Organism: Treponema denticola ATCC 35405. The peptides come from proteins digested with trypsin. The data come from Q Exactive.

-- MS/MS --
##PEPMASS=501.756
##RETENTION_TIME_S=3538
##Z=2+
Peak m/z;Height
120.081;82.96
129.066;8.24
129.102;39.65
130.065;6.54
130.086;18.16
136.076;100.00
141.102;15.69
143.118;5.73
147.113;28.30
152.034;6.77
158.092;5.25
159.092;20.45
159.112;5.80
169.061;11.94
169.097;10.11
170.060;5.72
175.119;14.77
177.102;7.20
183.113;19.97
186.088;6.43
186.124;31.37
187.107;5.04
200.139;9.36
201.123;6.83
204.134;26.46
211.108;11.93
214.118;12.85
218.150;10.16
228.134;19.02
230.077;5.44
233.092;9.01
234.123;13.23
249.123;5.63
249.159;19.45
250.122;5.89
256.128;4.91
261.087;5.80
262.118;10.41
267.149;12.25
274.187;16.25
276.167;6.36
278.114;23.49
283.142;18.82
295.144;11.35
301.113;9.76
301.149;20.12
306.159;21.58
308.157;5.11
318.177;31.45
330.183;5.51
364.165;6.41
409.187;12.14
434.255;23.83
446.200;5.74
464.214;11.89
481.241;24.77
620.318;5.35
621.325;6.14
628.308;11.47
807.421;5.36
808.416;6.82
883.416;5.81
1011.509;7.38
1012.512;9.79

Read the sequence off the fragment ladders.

The precursor appears at m/z 501.756 with charge 2+; its neutral mass is 1001.497 Da.

y series, C-terminal end first, starting from the mass of water plus a proton (19.018):
y1 147.113: +128.095 = K
y2 204.134: +57.021 = G
y3 318.177: +114.043 = N
y4 481.241: +163.064 = Y
y5 628.308: +147.067 = F
What remains between the final y ion and the whole peptide (MH+)? 374.20 = an unresolved gap

That gives [gap 374.20]FYNGK; these steps do not settle the rest.

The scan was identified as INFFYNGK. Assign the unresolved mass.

The gap of 374.20 is INF, calculated 374.195.
Peptide mass: 1001.497 Da (calculated).

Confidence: 99%
Ions assigned: 120.081 = Imm-F; 129.102 = y1-H2O; 130.086 = y1-NH3; 136.076 = Imm-Y; 147.113 = y1; 186.124 = y2-H2O; 187.107 = y2-NH3; 200.139 = a2; 204.134 = y2; 211.108 = b2-NH3; 228.134 = b2; 234.123 = NF-CO internal; 262.118 = NF internal; 267.149 = FF-CO internal; 278.114 = YN internal; 295.144 = FF internal; 301.149 = y3-NH3; 318.177 = y3; 409.187 = NFF internal; 464.214 = y4-NH3; 481.241 = y4; 628.308 = y5